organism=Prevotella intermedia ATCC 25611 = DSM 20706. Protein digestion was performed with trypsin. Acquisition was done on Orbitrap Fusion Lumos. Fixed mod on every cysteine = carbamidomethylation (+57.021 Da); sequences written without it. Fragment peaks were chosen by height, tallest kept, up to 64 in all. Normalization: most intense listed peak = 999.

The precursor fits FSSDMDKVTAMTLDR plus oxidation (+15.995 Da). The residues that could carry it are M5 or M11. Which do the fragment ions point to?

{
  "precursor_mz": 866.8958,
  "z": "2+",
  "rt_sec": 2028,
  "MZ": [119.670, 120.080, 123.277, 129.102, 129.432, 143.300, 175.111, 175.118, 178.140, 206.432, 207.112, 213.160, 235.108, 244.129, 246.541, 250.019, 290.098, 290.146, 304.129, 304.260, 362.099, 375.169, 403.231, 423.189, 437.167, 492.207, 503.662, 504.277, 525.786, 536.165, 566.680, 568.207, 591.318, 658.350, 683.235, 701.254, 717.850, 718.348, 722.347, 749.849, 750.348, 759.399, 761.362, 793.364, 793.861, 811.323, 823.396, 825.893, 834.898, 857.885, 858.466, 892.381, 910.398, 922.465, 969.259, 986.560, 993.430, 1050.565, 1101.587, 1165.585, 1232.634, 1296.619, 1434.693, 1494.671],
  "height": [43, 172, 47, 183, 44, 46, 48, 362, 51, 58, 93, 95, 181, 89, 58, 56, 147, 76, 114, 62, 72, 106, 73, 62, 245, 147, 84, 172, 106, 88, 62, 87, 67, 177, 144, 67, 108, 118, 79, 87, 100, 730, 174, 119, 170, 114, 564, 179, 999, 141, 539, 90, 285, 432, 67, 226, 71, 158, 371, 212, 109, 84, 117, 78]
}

The evidence from y7 at 823.396, b8 at 910.398 and y8 at 922.465 fits M11 and not M5. M11 is the modified position, so the peptide reads FSSDMDKVTAM(ox)TLDR.

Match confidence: near certain, 99%
Peak assignments: 834.898 (precursor-CH4SO++) | 759.399 (y7-CH4SO) | 823.396 (y7) | 858.466 (y8-CH4SO) | 922.465 (y8) | 1101.587 (y10-CH4SO) | 175.118 (y1) | 910.398 (b8) | 437.167 (b4) | 986.560 (y9-CH4SO) | 1165.585 (y10) | 235.108 (b2) | 658.350 (y6-CH4SO) | 761.362 (y14-CH4SO++) | 504.277 (y4) | 120.080 (F immonium) | 793.861 (y14++ isotope) | 1050.565 (y9) | 290.098 (int. SSD) | 683.235 (b6) | 857.885 (precursor-H2O++) | 793.364 (y14++) | 718.348 (y13-CH4SO++ isotope) | 1434.693 (y13-CH4SO) | 811.323 (b7) | 304.129 (b3-H2O) | 1232.634 (y11-CH4SO) | 717.850 (y13-CH4SO++) | 525.786 (y9++) | 375.169 (int. MDK) | 750.348 (y13++ isotope) | 207.112 (a2) | 892.381 (b8-H2O) | 244.129 (int. DK) | 749.849 (y13++) | 568.207 (b5) | 1296.619 (y11) | 722.347 (y6) | 1494.671 (b14-CH4SO) | 290.146 (y2) | 403.231 (y3) | 362.099 (int. DMD) | 993.430 (b9-H2O)